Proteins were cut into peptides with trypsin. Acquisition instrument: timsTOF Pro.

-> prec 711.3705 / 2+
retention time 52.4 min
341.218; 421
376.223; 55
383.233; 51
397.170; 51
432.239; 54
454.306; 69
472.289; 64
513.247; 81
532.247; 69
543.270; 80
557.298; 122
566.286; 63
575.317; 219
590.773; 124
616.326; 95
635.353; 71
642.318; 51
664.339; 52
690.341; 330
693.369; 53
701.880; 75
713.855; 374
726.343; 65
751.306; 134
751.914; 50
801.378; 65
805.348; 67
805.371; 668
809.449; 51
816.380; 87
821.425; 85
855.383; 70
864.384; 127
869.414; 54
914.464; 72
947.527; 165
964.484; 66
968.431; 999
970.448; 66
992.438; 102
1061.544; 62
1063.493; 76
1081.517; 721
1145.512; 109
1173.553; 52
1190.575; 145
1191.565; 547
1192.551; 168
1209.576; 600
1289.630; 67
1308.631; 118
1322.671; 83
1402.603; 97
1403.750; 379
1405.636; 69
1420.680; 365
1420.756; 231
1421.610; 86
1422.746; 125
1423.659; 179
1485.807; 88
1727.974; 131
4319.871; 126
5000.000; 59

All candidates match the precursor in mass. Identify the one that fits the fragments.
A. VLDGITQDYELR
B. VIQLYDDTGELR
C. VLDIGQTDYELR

Option B.

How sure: 99%
Fragment annotation:
m/z 575.317: y5
m/z 690.341: y6 +D
m/z 805.371: y7 +D
m/z 968.431: y8 +Y
m/z 1081.517: y9 +L
m/z 1209.576: y10 +Q
m/z 1322.671: y11 +I
m/z 341.218: b3 +VIQ
m/z 454.306: b4 +L
m/z 557.298: y5-H2O
m/z 1063.493: y9-H2O
m/z 1191.565: y10-H2O
m/z 1192.551: y10-NH3